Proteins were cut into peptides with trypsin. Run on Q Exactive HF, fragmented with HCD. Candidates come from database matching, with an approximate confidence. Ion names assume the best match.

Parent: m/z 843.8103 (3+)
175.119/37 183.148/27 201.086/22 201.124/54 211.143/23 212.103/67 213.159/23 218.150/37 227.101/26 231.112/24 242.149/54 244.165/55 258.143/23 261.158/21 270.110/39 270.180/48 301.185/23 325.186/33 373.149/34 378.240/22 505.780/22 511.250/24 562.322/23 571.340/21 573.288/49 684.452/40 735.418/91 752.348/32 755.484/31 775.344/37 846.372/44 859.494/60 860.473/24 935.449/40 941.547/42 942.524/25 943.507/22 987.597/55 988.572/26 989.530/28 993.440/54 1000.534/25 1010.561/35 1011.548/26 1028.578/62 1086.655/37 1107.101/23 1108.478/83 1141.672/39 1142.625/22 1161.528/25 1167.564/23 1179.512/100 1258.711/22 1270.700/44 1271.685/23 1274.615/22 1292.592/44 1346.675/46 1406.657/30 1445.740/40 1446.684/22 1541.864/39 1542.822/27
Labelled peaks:
y2: 218.150
y8: 860.473
y9: 988.572
b6: 684.452
b7: 755.484
b7(2+): 378.240
b9: 941.547
b10: 1028.578
b11: 1141.672
b11(2+): 571.340
b12: 1270.700
b15: 1541.864
b18(2+): 943.507
b21(2+): 1107.101
y2-NH3: 201.124
b10-H2O: 1010.561
b10-NH3: 1011.548
b10-H2O(2+): 505.780
b11-H2O(2+): 562.322
Leading candidate: RVTITIAADSIETAVKSELVN(deam)VAK
Est. probability: 70%
Close rivals: RVTITIAADSIETAVKSELVNVAK picked at isotope +1 (10%)
Deamidation and a 13C precursor both add about 1 Da.
Measured neutral mass: 2528.409 Da